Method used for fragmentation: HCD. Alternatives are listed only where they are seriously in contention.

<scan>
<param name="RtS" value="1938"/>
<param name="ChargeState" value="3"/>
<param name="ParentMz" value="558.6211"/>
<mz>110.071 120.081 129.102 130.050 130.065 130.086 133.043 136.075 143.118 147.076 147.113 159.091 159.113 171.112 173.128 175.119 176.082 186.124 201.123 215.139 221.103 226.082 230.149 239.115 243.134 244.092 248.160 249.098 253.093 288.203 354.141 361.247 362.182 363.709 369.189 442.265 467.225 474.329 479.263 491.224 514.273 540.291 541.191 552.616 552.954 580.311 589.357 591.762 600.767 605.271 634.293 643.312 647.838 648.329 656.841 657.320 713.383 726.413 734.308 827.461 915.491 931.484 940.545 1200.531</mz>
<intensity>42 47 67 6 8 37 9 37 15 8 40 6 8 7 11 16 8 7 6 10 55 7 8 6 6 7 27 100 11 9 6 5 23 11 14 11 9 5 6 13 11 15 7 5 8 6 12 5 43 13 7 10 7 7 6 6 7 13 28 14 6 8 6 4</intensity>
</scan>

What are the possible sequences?
(-17.03)-QHLENELTHDIITK, confident, 99%

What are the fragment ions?
imm H = 110.071; y1-H2O = 129.102; y1-NH3 = 130.086; y1 = 147.113; internal-LT = 215.139; a2 = 221.103; internal-EN-H2O = 226.082; y2-H2O = 230.149; internal-TH = 239.115; internal-LE = 243.134; internal-EN = 244.092; y2 = 248.160; b2 = 249.098; internal-HD = 253.093; internal-THD = 354.141; y3 = 361.247; b3 = 362.182; y6++ = 363.709; internal-LTHD = 467.225; y4 = 474.329; internal-HDII = 479.263; b4 = 491.224; p-H2O+++ = 552.616; p-H2O+++ 13C = 552.954; y5 = 589.357; b10-H2O++ = 591.762; b10++ = 600.767; b5 = 605.271; y11-H2O++ = 647.838; y11-NH3++ = 648.329; y11++ = 656.841; y12++ = 713.383; y6 = 726.413; b6 = 734.308; y7 = 827.461; y8 = 940.545; b10 = 1200.531

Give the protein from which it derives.
Alpha-1-antitrypsin (SERPINA1, P01009), residues 285 to 298.

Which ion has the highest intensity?
The ion b2 gives the peak at m/z 249.098; it corresponds to the first 2 residues (QH), charge 1+.

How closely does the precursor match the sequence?
The mass error is -0.3 ppm, as the calculated m/z is 558.6213.

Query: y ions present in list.
y1, y2, y3, y4, y5, y6, y7, y8, y11 and y12.